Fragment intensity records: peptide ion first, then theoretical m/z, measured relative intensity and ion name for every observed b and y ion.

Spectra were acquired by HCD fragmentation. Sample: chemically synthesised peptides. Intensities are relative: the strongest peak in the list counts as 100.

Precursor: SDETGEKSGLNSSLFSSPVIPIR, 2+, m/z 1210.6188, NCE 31
175.119 30 y1
203.066 9 b2
332.109 6 b3
385.256 100 y3
433.157 9 b4
490.178 8 b5
498.340 19 y4
619.221 17 b6
694.461 39 y6
747.316 11 b7
781.493 19 y7
834.348 18 b8
868.525 20 y8
901.512 7 y17²⁺
1004.453 8 b10
1015.594 22 y9
1118.496 6 b11
1128.678 7 y10
1215.710 14 y11
1302.742 10 y12
1416.785 13 y13
1586.890 15 y15
1673.922 18 y16

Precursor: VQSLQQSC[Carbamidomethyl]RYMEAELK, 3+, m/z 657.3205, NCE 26
147.113 2 y1
228.134 16 b2
260.197 4 y2
315.166 3 b3
460.277 1 y4
520.266 1 y8²⁺
556.309 1 b5
589.319 1 y5
600.281 2 y9²⁺
643.797 4 y10²⁺
707.826 5 y11²⁺
755.842 1 b12²⁺
771.856 9 y12²⁺
828.398 9 y13²⁺
855.882 1 b14²⁺
871.914 100 y14²⁺
935.943 10 y15²⁺
1039.524 1 y8

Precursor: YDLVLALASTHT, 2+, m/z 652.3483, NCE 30
120.066 1 y1
257.124 29 y2
279.098 63 b2
315.166 1 y6²⁺
358.172 12 y3
392.182 100 b3
407.227 1 y8²⁺
445.204 21 y4
491.250 21 b4
513.303 1 y10²⁺
516.241 32 y5
604.334 5 b5
629.325 33 y6
675.371 6 b6
700.362 56 y7
788.455 1 b7
813.446 74 y8
859.492 1 b8
912.515 21 y9
1025.599 8 y10
1140.626 3 y11

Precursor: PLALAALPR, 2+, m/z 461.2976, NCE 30
175.119 3 y1
211.144 41 b2
272.172 6 y2
282.181 40 b3
320.711 1 y6²⁺
356.229 1 y7²⁺
385.256 5 y3
395.265 7 b4
456.293 20 y4
466.302 3 b5
527.330 44 y5
537.340 2 b6
640.414 36 y6
711.451 100 y7
824.535 28 y8

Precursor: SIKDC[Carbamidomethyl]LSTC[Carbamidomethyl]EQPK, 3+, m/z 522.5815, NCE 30
147.113 22 y1
201.123 29 b2
244.166 54 y2
302.642 16 b5²⁺
331.152 11 y5²⁺
372.224 7 y3
381.676 14 y6²⁺
402.700 8 b7²⁺
425.192 6 y7²⁺
444.245 5 b4
501.267 29 y4
604.276 100 b5
661.297 58 y5
683.310 48 y11²⁺
717.360 33 b6
762.345 68 y6
849.377 64 y7